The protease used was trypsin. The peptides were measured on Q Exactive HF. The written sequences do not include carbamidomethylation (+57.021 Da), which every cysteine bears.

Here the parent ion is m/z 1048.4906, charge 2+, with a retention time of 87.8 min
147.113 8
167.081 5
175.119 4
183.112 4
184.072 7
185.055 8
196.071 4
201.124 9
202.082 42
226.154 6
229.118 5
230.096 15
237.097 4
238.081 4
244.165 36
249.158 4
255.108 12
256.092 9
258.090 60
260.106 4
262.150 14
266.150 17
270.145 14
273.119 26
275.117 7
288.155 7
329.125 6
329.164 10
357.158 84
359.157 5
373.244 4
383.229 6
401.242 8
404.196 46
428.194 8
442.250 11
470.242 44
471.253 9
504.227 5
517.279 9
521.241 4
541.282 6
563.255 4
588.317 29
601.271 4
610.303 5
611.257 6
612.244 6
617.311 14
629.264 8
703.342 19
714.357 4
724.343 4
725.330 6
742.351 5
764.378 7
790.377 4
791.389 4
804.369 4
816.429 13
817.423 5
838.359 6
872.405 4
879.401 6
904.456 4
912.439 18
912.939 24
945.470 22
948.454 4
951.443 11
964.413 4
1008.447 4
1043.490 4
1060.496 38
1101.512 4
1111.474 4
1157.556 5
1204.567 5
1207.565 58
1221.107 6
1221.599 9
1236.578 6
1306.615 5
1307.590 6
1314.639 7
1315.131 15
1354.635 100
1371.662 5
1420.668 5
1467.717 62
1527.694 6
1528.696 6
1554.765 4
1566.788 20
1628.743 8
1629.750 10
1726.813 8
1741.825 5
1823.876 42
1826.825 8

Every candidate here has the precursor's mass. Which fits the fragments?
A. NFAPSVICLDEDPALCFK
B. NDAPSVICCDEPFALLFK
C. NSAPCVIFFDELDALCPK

NSAPCVIFFDELDALCPK, candidate C. Compare the matched b and y ions: 3 for A, 1 for B and 19 for C.

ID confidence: very high, 99%
Explained peaks:
* 147.113 = y1
* 244.165 = y2
* 404.196 = y3
* 517.279 = y4
* 588.317 = y5
* 703.342 = y6
* 816.429 = y7
* 945.470 = y8
* 1060.496 = y9
* 1207.565 = y10
* 1354.635 = y11
* 1467.717 = y12
* 1566.788 = y13
* 1726.813 = y14
* 1823.876 = y15
* 912.439 = y15²⁺
* 202.082 = b2
* 273.119 = b3
* 742.351 = b7
* 226.154 = y2-H2O
* 184.072 = b2-H2O
* 185.055 = b2-NH3
* 255.108 = b3-H2O
* 256.092 = b3-NH3
* 611.257 = b6-H2O
* 612.244 = b6-NH3
* 724.343 = b7-H2O
* 725.330 = b7-NH3
* 714.357 = a7
* 201.124 = LD-CO internal
* 229.118 = LD internal
* 230.096 = PC-CO internal
* 258.090 = PC internal
* 260.106 = CV internal
* 329.125 = APC internal
* 357.158 = PCV internal
* 428.194 = APCV internal
* 470.242 = PCVI internal
* 617.311 = PCVIF internal
* 764.378 = PCVIFF internal
* 912.939 = y15²⁺ isotope